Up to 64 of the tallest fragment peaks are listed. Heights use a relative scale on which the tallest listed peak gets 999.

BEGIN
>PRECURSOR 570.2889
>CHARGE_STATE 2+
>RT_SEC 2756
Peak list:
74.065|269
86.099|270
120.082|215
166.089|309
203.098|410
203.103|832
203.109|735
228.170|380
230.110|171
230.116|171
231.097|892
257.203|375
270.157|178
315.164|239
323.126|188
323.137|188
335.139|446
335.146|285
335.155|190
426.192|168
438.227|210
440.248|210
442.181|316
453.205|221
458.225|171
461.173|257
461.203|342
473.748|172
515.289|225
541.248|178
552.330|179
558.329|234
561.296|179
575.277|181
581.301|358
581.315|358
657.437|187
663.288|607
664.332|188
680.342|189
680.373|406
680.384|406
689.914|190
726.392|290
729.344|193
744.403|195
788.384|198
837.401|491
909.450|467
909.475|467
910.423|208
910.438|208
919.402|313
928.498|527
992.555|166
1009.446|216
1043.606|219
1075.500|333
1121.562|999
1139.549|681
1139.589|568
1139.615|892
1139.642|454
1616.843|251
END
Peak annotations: 120.082 = F immonium, 166.089 = y1, 203.103 = a2, 231.097 = b2, 453.205 = y3, 561.296 = parent-H2O²⁺, 581.315 = y4, 680.373 = y5, 909.475 = y7
Proposed sequence: TETQVKTWF
Chance of being right: 99%
Other contenders: none found
Elemental formula: C53H78N12O16; Calculated mass: 1138.5659 Da; Precursor mass error: -2.3 ppm; Explained intensity: 18%; Backbone bonds with an ion: 5 of 8; Source protein: Homeobox protein HMX2 (HMX2, A2RU54); Observed mass: 1138.563 Da

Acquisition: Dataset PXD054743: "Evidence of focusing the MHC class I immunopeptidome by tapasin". This one is from Homo sapiens. Experimental condition: strain: LCL 721.220; material: B-lymphoblast cell line; genotype: HLA-B*44:05 with tapasin; extract: MHC class I immunoaffinity purified peptides, acid eluted; fraction: 2. The samples were not digested with a protease. The instrument in this experiment was TripleTOF 5600.